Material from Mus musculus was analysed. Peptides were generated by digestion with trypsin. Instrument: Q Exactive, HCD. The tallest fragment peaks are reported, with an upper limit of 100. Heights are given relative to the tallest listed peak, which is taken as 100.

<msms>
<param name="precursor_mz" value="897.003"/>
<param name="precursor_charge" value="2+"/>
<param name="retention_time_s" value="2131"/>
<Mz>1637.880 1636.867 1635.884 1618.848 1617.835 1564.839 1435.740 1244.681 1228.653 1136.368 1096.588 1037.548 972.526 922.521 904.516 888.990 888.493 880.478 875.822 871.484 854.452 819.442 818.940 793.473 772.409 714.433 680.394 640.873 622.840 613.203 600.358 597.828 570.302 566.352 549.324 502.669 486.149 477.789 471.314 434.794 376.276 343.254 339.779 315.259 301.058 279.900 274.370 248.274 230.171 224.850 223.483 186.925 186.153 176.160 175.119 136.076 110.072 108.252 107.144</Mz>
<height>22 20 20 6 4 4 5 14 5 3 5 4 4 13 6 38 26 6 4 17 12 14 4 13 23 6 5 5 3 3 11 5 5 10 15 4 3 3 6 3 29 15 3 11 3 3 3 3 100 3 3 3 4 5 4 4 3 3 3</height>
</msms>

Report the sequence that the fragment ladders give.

The precursor ion (m/z 897.003, charge 2+) has a neutral mass of 1791.991 Da.

We read the y series from the C-terminus, starting from water plus a proton (19.018):
y1 376.276: +357.258 = K(+229.16)
y2 566.352: +190.076 = W(+3.99)
y3 680.394: +114.042 = N
y4 793.473: +113.079 = L/I
y5 922.521: +129.048 = E
y6 1037.548: +115.027 = D
From the last y ion up to MH+: 755.45 = a gap that this step does not resolve

Reading from the N-terminal end, the b series starts at a proton (1.007):
b1 343.254: +342.247 = L/I with the terminal +229.16
b2 471.314: +128.060 = Q
b3 600.358: +129.044 = E
b5 871.484: +271.126 = maybe D + R; order not shown

b 600.358 plus y 1037.548 differs from the neutral mass plus two protons by 156.10 = R

The matched sequence, (tmt)-IQERDELNW(kyn)K(tmt), has a theoretical mass of 1791.988 Da. The masses do not tell L from I, so that choice is not read from the ladders.

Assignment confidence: 90%
Labelled peaks: 230.171 is whole tag; 315.259 is a1+; 343.254 is b1+; 376.276 is y1+; 471.314 is b2+; 549.324 is y2-NH3+; 566.352 is y2+; 600.358 is b3+; 680.394 is y3+; 793.473 is y4+; 854.452 is b5-NH3+; 871.484 is b5+; 888.493 is parent-NH3++; 888.990 is parent-NH3++ 13C; 904.516 is y5-H2O+; 922.521 is y5+; 1037.548 is y6+; 1096.588 is b7-NH3+